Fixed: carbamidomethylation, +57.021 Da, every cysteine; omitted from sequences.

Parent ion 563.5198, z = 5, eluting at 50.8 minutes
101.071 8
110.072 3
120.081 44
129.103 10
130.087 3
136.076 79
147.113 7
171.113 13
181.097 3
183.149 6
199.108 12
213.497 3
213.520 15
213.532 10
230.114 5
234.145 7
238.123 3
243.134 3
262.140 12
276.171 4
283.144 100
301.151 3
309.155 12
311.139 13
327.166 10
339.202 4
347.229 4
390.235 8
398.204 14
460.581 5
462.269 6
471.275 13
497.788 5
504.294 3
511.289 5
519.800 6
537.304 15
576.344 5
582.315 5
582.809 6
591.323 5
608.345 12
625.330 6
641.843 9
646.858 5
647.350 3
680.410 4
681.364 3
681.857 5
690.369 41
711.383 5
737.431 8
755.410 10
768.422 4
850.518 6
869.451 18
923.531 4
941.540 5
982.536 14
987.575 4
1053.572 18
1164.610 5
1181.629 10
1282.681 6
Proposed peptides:
1. KDVRDILTPIQIEAAYHLGPHVISK | 0.99
Theoretical neutral mass: 2812.5599 Da | Precursor error: +0.9 ppm | Matched intensity: 31% | From protein: Integrin alpha-4 (ITGA4, P13612) | Residues: 566-590
Fragment matches: 101.071 imm(Q) | 110.072 imm(H) | 129.103 y1-H2O | 130.087 y1-NH3 | 136.076 imm(Y) | 147.113 y1 | 234.145 y2 | 339.202 internal PIQ | 347.229 y3 | 462.269 b8-H2O 2+ | 471.275 b8 2+ | 511.289 b9-NH3 2+ | 519.800 b9 2+ | 576.344 b10 2+ | 646.858 y12 2+ | 680.410 y6 | 711.383 y13 2+ | 737.431 y7 | 850.518 y8 | 923.531 b8-H2O | 941.540 b8 | 982.536 b17 2+ | 987.575 y9

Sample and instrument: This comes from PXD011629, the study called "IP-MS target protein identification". Monoclonal antibodies were used to immunoprecipitate their target proteins from cell culture extracts, maize or zebrafish tissue lysates. The specific bands, identified by comparison with a negative antibody control on SDS-PAGE and Western blot, were excised and analysed by LC-MS/MS to identify the antigen. Sample details: material: SDS-PAGE gel band of immunoprecipitate; treatment: immunoprecipitation with monoclonal antibody; extract: antibody pull-down, in-gel digest. Protease used: trypsin. Fragmentation by HCD.